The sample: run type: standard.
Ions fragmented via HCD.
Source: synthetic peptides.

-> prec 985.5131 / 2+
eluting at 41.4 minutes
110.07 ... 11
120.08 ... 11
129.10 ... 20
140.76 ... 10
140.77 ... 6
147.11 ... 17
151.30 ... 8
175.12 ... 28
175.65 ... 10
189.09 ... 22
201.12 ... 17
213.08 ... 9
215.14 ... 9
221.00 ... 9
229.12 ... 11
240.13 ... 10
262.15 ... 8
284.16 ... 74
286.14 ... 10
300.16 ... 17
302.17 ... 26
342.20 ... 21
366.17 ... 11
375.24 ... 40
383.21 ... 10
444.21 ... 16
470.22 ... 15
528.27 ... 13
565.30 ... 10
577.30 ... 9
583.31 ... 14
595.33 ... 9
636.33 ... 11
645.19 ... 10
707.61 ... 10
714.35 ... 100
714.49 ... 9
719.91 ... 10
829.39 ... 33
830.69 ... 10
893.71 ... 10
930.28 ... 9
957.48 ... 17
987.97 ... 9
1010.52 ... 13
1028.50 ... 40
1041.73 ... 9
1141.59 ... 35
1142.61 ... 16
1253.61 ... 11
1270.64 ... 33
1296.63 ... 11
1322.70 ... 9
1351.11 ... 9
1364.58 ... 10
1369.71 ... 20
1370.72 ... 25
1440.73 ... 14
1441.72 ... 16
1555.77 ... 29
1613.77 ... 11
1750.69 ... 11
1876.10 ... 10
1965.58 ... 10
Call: TSIIDAVELAKDHSDLSR, 99%
Elemental formula: C83H140N24O31
Monoisotopic mass: 1969.0116 Da
Error: +0.0 ppm
Share of listed intensity explained: 63%
Measured neutral mass: 1969.012 Da
Interpreted peaks: imm(H) at 110.07; y1 at 175.12; b2 at 189.09; int. SI at 201.12; int. ID at 229.12; y2 at 262.15; b3-H2O at 284.16; int. DAV at 286.14; int. IDA at 300.16; b3 at 302.17; int. IID at 342.20; y3 at 375.24; y5 at 577.30; b6-H2O at 583.31; y6 at 714.35; y7 at 829.39; y8 at 957.48; y9 at 1028.50; y10 at 1141.59; y11-NH3 at 1253.61; y11 at 1270.64; y12 at 1369.71; y12 isotope at 1370.72; y13 at 1440.73; y13 isotope at 1441.72; y14 at 1555.77